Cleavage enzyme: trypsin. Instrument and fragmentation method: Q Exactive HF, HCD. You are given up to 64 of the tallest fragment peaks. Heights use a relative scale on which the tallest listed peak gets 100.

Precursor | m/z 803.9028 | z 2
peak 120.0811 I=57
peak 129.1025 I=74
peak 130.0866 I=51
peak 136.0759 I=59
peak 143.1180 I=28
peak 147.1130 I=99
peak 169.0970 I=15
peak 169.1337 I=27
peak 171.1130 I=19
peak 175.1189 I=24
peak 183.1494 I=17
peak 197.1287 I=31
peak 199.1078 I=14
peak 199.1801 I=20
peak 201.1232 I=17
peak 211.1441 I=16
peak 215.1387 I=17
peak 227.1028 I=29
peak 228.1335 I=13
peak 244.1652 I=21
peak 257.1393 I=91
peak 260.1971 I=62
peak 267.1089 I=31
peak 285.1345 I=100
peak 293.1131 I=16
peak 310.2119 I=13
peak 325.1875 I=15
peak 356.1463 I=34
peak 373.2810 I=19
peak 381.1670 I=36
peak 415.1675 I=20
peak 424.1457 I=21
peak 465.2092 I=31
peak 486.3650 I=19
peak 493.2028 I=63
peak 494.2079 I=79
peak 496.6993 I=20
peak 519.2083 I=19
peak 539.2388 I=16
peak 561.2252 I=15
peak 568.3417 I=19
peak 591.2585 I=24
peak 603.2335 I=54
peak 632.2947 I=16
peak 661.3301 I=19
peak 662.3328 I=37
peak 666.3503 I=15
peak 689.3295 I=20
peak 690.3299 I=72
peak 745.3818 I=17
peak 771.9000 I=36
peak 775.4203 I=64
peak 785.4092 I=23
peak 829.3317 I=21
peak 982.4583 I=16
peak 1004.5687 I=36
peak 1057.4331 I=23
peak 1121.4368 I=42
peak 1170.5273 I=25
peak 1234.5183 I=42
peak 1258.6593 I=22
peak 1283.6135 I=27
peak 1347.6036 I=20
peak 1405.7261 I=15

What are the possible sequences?
1. HFNGM(ox)PEYELLIK	99%

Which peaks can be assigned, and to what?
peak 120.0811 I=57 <imm(F)>
peak 129.1025 I=74 <y1-H2O+>
peak 130.0866 I=51 <y1-NH3+>
peak 136.0759 I=59 <imm(Y)>
peak 143.1180 I=28 <?>
peak 147.1130 I=99 <y1+>
peak 169.0970 I=15 <?>
peak 169.1337 I=27 <?>
peak 171.1130 I=19 <?>
peak 175.1189 I=24 <?>
peak 183.1494 I=17 <?>
peak 197.1287 I=31 <?>
peak 199.1078 I=14 <int(PE-CO)>
peak 199.1801 I=20 <?>
peak 201.1232 I=17 <?>
peak 211.1441 I=16 <?>
peak 215.1387 I=17 <?>
peak 227.1028 I=29 <int(PE)>
peak 228.1335 I=13 <?>
peak 244.1652 I=21 <?>
peak 257.1393 I=91 <a2+>
peak 260.1971 I=62 <y2+>
peak 267.1089 I=31 <?>
peak 285.1345 I=100 <b2+>
peak 293.1131 I=16 <int(EY)>
peak 310.2119 I=13 <?>
peak 325.1875 I=15 <?>
peak 356.1463 I=34 <?>
peak 373.2810 I=19 <y3+>
peak 381.1670 I=36 <b3-H2O+>
peak 415.1675 I=20 <b7++>
peak 424.1457 I=21 <?>
peak 465.2092 I=31 <?>
peak 486.3650 I=19 <y4+>
peak 493.2028 I=63 <?>
peak 494.2079 I=79 <?>
peak 496.6993 I=20 <b8++>
peak 519.2083 I=19 <int(PEYE)>
peak 539.2388 I=16 <b5-CH4SO+>
peak 561.2252 I=15 <b9++>
peak 568.3417 I=19 <?>
peak 591.2585 I=24 <?>
peak 603.2335 I=54 <b5+>
peak 632.2947 I=16 <int(PEYEL)>
peak 661.3301 I=19 <?>
peak 662.3328 I=37 <?>
peak 666.3503 I=15 <?>
peak 689.3295 I=20 <?>
peak 690.3299 I=72 <?>
peak 745.3818 I=17 <int(PEYELL)>
peak 771.9000 I=36 <parent-CH4SO++>
peak 775.4203 I=64 <?>
peak 785.4092 I=23 <?>
peak 829.3317 I=21 <b7+>
peak 982.4583 I=16 <?>
peak 1004.5687 I=36 <y8+>
peak 1057.4331 I=23 <b9-CH4SO+>
peak 1121.4368 I=42 <b9+>
peak 1170.5273 I=25 <b10-CH4SO+>
peak 1234.5183 I=42 <b10+>
peak 1258.6593 I=22 <?>
peak 1283.6135 I=27 <b11-CH4SO+>
peak 1347.6036 I=20 <b11+>
peak 1405.7261 I=15 <?>

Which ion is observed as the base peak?
m/z 285.1345 = b2+; the first 2 residues (HF), charge 1+.